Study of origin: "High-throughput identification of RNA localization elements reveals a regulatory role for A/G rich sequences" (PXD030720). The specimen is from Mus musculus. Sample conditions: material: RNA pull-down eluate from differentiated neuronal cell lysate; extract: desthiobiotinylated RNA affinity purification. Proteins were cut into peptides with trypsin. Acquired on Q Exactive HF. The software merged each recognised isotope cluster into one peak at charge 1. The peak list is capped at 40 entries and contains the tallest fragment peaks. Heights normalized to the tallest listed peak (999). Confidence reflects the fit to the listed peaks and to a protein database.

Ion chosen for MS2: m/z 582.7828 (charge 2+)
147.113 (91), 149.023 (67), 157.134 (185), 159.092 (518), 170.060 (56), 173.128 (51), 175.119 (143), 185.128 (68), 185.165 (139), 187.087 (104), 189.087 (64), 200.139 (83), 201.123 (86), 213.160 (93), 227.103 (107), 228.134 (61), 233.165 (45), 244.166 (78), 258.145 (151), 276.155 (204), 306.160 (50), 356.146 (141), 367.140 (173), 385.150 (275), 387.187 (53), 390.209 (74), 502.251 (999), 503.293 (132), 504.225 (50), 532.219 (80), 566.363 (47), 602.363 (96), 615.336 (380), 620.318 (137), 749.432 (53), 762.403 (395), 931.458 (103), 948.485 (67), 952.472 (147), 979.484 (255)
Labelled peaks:
502.251 y4
159.092 imm. W
762.403 y6
615.336 y5
385.150 b3-H2O
276.155 y2
258.145 y2-H2O
356.146 PEE internal
227.103 PE internal
931.458 y7-NH3
147.113 y1
532.219 b4-H2O
948.485 y7
189.087 a2
387.187 y3-H2O
Call: ESWFLPEEK
Confidence: 99%
Next best: none found
Error: +1.0 ppm
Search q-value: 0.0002
From protein: G-protein coupled receptor-associated sorting protein 1 (Gprasp1, Q5U4C1)
Species: Mus musculus
Order not shown by the fragments: E1-S2, P6-E7